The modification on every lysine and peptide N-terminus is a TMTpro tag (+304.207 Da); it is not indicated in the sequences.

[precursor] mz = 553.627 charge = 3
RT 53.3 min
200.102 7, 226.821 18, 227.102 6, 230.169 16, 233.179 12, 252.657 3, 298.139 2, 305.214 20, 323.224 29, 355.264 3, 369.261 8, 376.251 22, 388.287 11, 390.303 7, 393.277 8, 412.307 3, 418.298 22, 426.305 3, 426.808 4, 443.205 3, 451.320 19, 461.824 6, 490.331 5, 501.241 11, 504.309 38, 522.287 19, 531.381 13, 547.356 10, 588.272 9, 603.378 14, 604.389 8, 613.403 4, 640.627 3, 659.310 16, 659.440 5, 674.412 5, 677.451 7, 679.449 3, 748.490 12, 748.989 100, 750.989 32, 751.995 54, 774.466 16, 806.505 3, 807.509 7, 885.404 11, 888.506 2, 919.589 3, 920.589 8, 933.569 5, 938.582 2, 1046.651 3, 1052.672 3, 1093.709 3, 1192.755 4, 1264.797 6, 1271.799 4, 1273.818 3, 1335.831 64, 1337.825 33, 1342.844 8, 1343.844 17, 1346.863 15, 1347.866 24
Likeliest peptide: ILQDPEASPNDR, 0.90
Molecular formula: C64[13C]7H116N18[15N]2O25
Calculated monoisotopic mass: 1657.8596 Da
Backbone bonds with an ion: 7 of 11
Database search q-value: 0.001
Organism: Bdellovibrio bacteriovorus
Residues the ladder does not order: P5-E6, P9-R12
Assignments: b1 at 418.298 | cleaved tag at 305.214 | y6 at 659.310 | b4 at 774.466 | b2 at 531.381 | y4 at 501.241 | y8 at 885.404 | y5 at 588.272 | a1 at 390.303 | b3 at 659.440 | y8++ at 443.205

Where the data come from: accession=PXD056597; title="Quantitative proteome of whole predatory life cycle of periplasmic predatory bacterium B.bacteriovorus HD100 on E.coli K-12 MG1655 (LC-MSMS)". The sample under study is from Bdellovibrio bacteriovorus HD100. Experimental condition: strain: HD100 and K-12 MG1655; material: cell pellet; genotype: wild type; medium: Ca/HEPES buffer. The digesting enzyme was trypsin. For these measurements the instrument was Orbitrap Fusion Lumos.